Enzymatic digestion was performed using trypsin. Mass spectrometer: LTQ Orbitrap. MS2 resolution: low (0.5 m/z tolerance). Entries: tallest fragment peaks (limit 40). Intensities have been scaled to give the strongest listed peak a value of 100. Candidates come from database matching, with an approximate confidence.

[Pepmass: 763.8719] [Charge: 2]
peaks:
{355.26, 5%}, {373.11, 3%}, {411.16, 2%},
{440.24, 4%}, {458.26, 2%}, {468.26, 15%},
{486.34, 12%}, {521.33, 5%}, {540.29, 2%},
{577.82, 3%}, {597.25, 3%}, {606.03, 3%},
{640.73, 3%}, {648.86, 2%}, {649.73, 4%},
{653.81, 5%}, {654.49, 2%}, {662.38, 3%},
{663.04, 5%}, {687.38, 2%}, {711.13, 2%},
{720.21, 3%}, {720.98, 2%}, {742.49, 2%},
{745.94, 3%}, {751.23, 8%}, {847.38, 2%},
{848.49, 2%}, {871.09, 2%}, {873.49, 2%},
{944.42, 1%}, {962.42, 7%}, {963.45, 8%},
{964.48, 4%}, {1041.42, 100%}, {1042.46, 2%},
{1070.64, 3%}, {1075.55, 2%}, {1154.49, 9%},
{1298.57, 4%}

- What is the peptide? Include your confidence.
  DLGSLPADAFETYK [99%]

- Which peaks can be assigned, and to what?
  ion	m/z
b4	373.11
y3	411.16
a5	458.26
b5-H2O	468.26
b5	486.34
y9++	521.33
y4	540.29
y10++	577.82
y12-H2O++	640.73
y12++	649.73
b7	654.49
y5	687.38
b8-H2O	751.23
y7	873.49
y9	1041.42
y9 isotope	1042.46
y10	1154.49
y12	1298.57